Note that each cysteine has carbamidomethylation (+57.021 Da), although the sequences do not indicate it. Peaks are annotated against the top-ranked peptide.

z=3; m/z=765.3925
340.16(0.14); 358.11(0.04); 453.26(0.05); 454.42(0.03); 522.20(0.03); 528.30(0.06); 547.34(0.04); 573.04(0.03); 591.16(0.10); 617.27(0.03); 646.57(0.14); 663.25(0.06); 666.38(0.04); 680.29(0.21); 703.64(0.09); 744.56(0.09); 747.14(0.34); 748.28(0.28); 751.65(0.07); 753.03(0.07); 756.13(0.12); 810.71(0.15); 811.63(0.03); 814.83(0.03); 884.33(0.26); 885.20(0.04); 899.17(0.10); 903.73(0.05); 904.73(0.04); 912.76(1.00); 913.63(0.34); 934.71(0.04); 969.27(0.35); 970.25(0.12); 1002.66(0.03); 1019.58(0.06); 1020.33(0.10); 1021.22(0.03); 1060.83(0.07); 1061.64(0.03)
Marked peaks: [(547.34, "y4"), (703.64, "y11^2+"), (810.71, "y13^2+ +VD"), (884.33, "y14^2+ +F"), (912.76, "y15^2+ +G"), (969.27, "y16^2+ +L"), (1019.58, "y17^2+ +T"), (680.29, "y17^3+"), (358.11, "b3 +[Formyl]-DIT"), (528.30, "b5 +LG"), (1002.66, "b9"), (1060.83, "b18^2+"), (340.16, "b3-18"), (453.26, "b4-18")]
Best candidate: [Formyl]-DITLGFVDLLRDDFVEKDR (prob. 0.85)
Modifications: formylation on the N-terminus; Monoisotopic mass: 2293.1590 Da; Intensity explained: 52%; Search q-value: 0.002; Order not fixed by the main ion series: D1-I2, V7-D8, L10-V15, E16-D18

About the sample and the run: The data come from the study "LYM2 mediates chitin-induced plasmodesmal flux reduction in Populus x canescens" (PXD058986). The specimen is from Populus tremula x Populus alba. Conditions of this sample: strain: INRA 717-1B4; material: leaf; extract: chitin bead affinity pull-down, SDS-PAGE gel slice in-gel tryptic digest. The enzyme used for digestion was trypsin. Instrument = LTQ Orbitrap Velos. The fragment scans are low resolution (about ±0.5 m/z).